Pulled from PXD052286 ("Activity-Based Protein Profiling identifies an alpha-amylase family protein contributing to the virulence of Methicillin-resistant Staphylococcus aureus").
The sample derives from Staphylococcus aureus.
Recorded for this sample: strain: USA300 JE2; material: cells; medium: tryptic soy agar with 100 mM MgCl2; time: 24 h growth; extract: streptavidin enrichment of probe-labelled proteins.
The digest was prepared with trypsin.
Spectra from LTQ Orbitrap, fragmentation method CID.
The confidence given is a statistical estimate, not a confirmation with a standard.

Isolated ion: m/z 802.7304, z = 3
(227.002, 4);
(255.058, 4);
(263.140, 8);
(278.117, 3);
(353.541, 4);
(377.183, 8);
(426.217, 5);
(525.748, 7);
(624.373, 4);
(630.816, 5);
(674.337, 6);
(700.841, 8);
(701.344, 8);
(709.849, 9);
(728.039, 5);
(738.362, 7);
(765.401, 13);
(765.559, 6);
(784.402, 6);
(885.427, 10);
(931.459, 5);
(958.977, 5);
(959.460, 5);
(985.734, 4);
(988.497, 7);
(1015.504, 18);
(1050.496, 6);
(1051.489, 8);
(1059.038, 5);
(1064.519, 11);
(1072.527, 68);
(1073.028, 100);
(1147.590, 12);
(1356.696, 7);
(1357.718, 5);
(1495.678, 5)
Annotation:
y2 +PF: 263.140
y3 +N: 377.183
y6 +FFI: 784.402
y7 +F: 931.459
y8 +G: 988.497
y12: 1356.696
b9: 1050.496
b9^2+: 525.748
b11^2+ +PI: 630.816
b12^2+ +S: 674.337
b13^2+ +A: 709.849
b14^2+ +G: 738.362
b16^2+ +FF: 885.427
b17^2+ +F: 958.977
b18^2+ +I: 1015.504
b19^2+ +N: 1072.527
b13-H2O^2+: 700.841
b13-NH3^2+: 701.344
b19^2+ isotope: 1073.028
Interpretation: LQEEHGNELPISAGFFFINPF, 0.99
Modifications: none | Molecular formula: C114H160N26O32 | Mass error: +0.1 ppm | Cleavages seen: 10 of 20 | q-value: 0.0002 | Observed mass: 2405.169 Da | Termini: one end was not made by the enzyme | Residues the ladder does not order: L1-L9, P10-I11, P20-F21